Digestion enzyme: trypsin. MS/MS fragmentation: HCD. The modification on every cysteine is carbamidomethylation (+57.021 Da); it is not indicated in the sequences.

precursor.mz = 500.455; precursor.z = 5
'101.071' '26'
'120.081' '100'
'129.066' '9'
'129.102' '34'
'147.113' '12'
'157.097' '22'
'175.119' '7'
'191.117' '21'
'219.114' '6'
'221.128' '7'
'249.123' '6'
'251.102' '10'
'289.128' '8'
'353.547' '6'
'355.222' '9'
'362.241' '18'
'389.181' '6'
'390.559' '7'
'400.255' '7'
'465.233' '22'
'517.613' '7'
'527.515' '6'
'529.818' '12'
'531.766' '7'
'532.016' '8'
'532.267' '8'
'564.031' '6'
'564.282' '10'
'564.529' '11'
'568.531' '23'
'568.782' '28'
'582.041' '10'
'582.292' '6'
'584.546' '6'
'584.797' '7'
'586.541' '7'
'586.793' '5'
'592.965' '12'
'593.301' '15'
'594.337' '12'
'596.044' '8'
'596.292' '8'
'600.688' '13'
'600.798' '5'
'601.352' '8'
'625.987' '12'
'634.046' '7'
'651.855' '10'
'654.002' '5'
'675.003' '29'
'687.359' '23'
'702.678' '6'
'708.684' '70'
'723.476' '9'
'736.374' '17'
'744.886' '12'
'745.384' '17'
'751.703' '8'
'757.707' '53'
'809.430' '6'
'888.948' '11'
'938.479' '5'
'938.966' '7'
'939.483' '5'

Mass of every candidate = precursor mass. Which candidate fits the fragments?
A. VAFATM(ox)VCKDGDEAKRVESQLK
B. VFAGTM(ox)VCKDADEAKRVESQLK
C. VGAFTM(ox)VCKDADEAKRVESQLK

Final answer: C, VGAFTM(ox)VCKDADEAKRVESQLK. Matched fragment ions of the b and y series: 6 for A, 12 for B and 14 for C.

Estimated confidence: 0.99
Explained peaks: 147.113 = y1; 529.818 = y9++; 353.547 = y9+++; 594.337 = y10++; 651.855 = y11++; 744.886 = y13++; 888.948 = y15++; 592.965 = y15+++; 938.479 = y16++; 625.987 = y16+++; 675.003 = y17+++; 708.684 = y18+++; 757.707 = y19+++; 157.097 = b2; 736.374 = y13-NH3++; 129.102 = a2; 129.066 = int. GA; 191.117 = int. AF-CO; 219.114 = int. AF; 221.128 = int. FT-CO; 249.123 = int. FT; 101.071 = imm. Q; 120.081 = imm. F; 593.301 = y15+++ isotope; 745.384 = y13++ isotope